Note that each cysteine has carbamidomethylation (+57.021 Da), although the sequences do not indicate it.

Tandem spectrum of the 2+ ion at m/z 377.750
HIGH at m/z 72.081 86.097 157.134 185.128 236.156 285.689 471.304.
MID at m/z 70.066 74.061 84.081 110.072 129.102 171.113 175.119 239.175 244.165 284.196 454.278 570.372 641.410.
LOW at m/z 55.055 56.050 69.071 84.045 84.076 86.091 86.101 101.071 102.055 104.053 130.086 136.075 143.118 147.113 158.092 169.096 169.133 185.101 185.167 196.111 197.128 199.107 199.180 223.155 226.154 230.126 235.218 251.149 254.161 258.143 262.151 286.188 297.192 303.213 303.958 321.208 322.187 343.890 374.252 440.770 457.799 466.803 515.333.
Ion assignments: y1+ = 175.119; y2+ = 303.213; y3+ = 374.252; y4+ = 471.304; y4++ = 236.156; y5+ = 570.372; y5++ = 285.689; y6+ = 641.410; y6++ = 321.208; b2+ = 185.128; b3+ = 284.196; y1-NH3+ = 158.092; y2-NH3+ = 286.188; y4-NH3+ = 454.278; a2+ = 157.134; AV-CO internal = 143.118; PA internal = 169.096; VP-CO internal = 169.133; AV internal = 171.113; VP internal = 197.128; PAK internal = 297.192; P immonium = 70.066; V immonium = 72.081; K-NH3 immonium = 84.081; L/I immonium = 86.097
Sequence: IAVPAKR
Assignment confidence: 99%
Mods: none; Calculated mass: 753.4861 Da; Share of listed intensity explained: 83%; Backbone bonds with an ion: 6 of 6; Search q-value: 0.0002; Protein: Synaptopodin-2 (Synpo2, Q91YE8); Position in protein: 666-672; Species: Mus musculus; Order taken from the database: none

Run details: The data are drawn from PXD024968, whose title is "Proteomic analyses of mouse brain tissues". The sample analysed here came from Mus musculus. Enzyme used for proteolysis: trypsin. These are HCD spectra acquired on Q Exactive HF.